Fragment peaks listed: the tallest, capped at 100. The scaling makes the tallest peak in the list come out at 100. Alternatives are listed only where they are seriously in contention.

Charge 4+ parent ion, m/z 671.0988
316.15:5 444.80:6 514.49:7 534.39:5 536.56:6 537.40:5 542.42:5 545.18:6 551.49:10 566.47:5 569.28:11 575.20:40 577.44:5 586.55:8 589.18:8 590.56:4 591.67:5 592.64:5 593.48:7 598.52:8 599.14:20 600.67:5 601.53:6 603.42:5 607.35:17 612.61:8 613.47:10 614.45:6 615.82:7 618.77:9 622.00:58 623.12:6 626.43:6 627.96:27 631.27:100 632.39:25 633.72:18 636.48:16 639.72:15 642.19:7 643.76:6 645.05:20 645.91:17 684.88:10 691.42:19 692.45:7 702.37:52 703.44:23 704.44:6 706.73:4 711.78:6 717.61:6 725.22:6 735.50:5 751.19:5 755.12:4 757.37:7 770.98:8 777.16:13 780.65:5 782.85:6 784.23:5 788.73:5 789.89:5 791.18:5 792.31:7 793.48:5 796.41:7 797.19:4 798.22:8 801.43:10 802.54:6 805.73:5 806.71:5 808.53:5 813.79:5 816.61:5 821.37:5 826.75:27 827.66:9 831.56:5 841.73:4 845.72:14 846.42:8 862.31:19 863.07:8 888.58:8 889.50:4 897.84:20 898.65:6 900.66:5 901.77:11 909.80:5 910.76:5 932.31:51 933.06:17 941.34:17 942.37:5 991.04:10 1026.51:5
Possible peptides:
#1 YRLEEPGPEGKPLGQAASVAPGC[Carbamidomethyl]GLK (99%)
Mods: carbamidomethylation on C23 | Molecular formula: C117H189N33O37S | Precursor error: +0.7 ppm | Backbone bonds with an ion: 7 of 25 | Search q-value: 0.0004 | From protein: Protein KIBRA (Wwc1, Q5SXA9) | Location: 590-615 | Taxon: Mus musculus | Measured neutral mass: 2680.366 Da | Order not shown by the fragments: Y1-E5, P6-Q15, P21-K26
Fragment ions: 551.49 b15+++; 575.20 b16+++; 627.96 b18+++; 631.27 y6; 632.39 y6 iso1; 691.42 b5; 692.45 b5 iso1; 702.37 y7; 703.44 y7 iso1; 801.43 y8; 802.54 y8 iso1; 826.75 b15++; 888.58 y9; 889.50 y9 iso1; 897.84 b17++; 932.31 b18-H2O++; 941.34 b18++

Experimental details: The study's record names Mus musculus and Rattus norvegicus. Sample details: material: brain membrane fraction; treatment: affinity purification with anti-RTN4R; method: Orbitrap Elite, CID top10. Proteolysis: trypsin. Fragment masses are of low resolution, good to about 0.5 m/z.